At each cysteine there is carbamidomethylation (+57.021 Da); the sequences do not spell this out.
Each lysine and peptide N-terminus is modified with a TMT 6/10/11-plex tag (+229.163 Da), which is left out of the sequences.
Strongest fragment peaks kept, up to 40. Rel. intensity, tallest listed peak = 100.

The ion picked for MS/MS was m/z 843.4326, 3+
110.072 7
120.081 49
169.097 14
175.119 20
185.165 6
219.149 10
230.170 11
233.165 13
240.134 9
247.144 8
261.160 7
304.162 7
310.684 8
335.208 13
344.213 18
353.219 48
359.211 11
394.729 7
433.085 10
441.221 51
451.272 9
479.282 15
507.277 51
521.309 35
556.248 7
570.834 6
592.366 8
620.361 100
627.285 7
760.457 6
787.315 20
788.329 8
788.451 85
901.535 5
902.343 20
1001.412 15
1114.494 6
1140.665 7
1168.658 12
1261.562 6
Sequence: NYLPAIN[-17.0265]GIVFLVDCADHER 70%
Fragment annotation:
immonium H	110.07
immonium F	120.08
PA internal	169.10
y1	175.12
VF-28 internal	219.15
tag ion	230.17
FL-28 internal	233.17
VF internal	247.14
FL internal	261.16
y2	304.16
b1	344.21
y3	441.22
a2	479.28
b2	507.28
y4	556.25
a3	592.37
b3	620.36
y5	627.29
a5	760.46
y6	787.32
b5	788.45
b6	901.54
y7	902.34
y8	1001.41
y9	1114.49
a9	1140.67
b9	1168.66
y10	1261.56

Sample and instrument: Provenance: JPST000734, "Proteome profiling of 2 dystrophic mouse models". The sample was prepared from Mus musculus. Sample conditions: strain: C57BL/6 background; material: tibialis anterior muscle; health: mixed: healthy and Duchenne muscular dystrophy models; time: 16 weeks of age; multiplexed genotypes: wild type, mdx, mdx52 (3 mice each); fraction: IEF fraction 54. Proteolysis was carried out with trypsin. Tandem mass spectra were obtained on Q Exactive by means of HCD fragmentation.